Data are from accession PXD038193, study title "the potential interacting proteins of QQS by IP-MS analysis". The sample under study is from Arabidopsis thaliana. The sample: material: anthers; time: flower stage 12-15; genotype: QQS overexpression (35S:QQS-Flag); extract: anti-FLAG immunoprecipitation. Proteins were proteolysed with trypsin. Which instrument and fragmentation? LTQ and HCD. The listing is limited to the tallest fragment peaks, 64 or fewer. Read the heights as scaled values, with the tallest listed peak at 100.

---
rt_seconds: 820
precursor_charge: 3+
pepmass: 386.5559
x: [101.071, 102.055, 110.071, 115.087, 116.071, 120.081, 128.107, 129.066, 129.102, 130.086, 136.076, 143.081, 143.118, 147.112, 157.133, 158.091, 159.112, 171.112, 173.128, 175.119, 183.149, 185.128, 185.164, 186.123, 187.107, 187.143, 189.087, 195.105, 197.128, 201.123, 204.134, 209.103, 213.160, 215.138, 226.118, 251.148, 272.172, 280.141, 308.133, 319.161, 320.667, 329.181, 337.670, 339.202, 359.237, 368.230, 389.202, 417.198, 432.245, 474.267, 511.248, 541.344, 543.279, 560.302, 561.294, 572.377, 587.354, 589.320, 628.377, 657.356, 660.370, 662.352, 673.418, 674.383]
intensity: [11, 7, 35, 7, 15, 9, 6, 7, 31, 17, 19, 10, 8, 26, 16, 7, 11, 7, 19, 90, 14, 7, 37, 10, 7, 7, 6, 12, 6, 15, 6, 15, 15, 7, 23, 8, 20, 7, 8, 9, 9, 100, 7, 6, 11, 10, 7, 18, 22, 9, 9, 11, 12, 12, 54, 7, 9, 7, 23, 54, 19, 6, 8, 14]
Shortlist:
#1 HAAHLSGVPLR: 99%
Elemental formula: C51H84N18O13
Error: -0.6 ppm
Backbone bonds with an ion: 7 of 10
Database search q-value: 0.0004
Peaks accounted for: [(175.119, "y1"), (110.071, "imm. H"), (628.377, "y6"), (417.198, "b4"), (209.103, "b2"), (541.344, "y5"), (368.230, "y3-NH3"), (337.670, "b7++"), (280.141, "b3"), (158.091, "y1-NH3"), (389.202, "a4")]